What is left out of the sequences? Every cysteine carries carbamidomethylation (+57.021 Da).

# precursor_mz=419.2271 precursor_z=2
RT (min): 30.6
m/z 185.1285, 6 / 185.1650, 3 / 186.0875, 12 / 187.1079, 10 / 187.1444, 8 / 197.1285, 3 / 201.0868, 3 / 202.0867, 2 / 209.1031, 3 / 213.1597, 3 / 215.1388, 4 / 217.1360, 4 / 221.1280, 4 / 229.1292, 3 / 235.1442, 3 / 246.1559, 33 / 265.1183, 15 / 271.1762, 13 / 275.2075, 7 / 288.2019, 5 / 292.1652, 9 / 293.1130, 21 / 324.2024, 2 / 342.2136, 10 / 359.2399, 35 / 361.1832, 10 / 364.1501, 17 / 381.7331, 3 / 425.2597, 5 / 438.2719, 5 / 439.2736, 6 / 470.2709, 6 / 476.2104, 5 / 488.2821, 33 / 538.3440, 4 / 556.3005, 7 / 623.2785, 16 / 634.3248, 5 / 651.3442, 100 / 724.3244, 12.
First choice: SVYEALR (prob. 99%)
Modifications: none; Elemental formula: C37H60N10O12; Mass error: +0.5 ppm; Share of listed intensity explained: 61%; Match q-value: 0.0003; From protein: Adenylosuccinate synthetase (LMXM_13_1190, E9APE3); Position in protein: 132-138; Neutral mass: 836.440 Da
Labelled peaks:
m/z 185.1285: int AL
m/z 187.1079: b2
m/z 201.0868: int EA
m/z 265.1183: int YE-CO
m/z 271.1762: y2-NH3
m/z 288.2019: y2
m/z 293.1130: int YE
m/z 342.2136: y3-NH3
m/z 359.2399: y3
m/z 364.1501: int YEA
m/z 470.2709: y4-H2O
m/z 488.2821: y4
m/z 634.3248: y5-NH3
m/z 651.3442: y5

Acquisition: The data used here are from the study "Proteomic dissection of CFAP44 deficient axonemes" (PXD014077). The sample analysed here came from Leishmania mexicana MHOM/GT/2001/U1103. Promastigotes extracted with 1% octylglucoside, then 1M NaCl; flagellar skeletons purified by sucrose gradient centrifugation; FASP tryptic digestion; LC-MS/MS on Q Exactive; label-free quantitation (SINQ). Sample conditions: strain: MHOM/GT/2001/U1103 Cas9 T7; material: flagellar skeletons (axonemes) of promastigotes; genotype: parental (Cas9 T7); extract: detergent- and salt-insoluble flagellar skeleton fraction. Proteins were digested with trypsin. The mass spectrometer used was Q Exactive, with HCD as the fragmentation method.